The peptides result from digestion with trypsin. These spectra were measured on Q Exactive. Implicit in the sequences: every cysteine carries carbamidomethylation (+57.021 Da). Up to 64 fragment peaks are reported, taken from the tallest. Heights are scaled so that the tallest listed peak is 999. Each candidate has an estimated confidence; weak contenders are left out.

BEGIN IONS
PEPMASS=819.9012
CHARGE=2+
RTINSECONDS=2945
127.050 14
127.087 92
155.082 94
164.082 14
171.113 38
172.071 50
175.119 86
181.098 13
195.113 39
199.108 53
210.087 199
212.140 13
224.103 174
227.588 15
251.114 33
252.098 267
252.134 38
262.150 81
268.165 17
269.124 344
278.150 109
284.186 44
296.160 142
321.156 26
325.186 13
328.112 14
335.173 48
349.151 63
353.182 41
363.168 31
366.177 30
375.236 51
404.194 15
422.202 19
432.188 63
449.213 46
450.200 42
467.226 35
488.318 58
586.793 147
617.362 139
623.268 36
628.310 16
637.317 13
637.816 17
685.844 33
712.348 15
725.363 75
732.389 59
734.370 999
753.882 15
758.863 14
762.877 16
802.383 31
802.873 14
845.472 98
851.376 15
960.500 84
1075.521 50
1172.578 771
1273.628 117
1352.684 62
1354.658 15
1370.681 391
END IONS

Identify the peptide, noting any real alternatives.
NGPPTPDDLDELLSR
Reliability: high, 99%

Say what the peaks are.
int GP-CO at 127.09 | int GP at 155.08 | int PT-CO at 171.11 | b2 at 172.07 | y1 at 175.12 | int PT-H2O at 181.10 | int PP at 195.11 | int PT at 199.11 | b3-H2O at 251.11 | b3-NH3 at 252.10 | int GPP at 252.13 | y2 at 262.15 | b3 at 269.12 | int PPT-H2O at 278.15 | int PPT at 296.16 | int PDD at 328.11 | b4-NH3 at 349.15 | int GPPT at 353.18 | b4 at 366.18 | y3 at 375.24 | b5-H2O at 449.21 | b5-NH3 at 450.20 | b5 at 467.23 | y4 at 488.32 | y10++ at 586.79 | y5 at 617.36 | int PPTPDD at 623.27 | y11-H2O++ at 628.31 | y11++ at 637.32 | y11++ 13C at 637.82 | y12++ at 685.84 | y13-H2O++ at 725.36 | y6 at 732.39 | y13++ at 734.37 | y14-H2O++ at 753.88 | y14++ at 762.88 | y7 at 845.47 | y8 at 960.50 | y9 at 1075.52 | y10 at 1172.58 | y11 at 1273.63 | y12 at 1370.68

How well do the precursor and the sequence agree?
The calculated m/z equals 819.9021; accordingly, the error equals -1.1 ppm.

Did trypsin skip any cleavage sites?
No.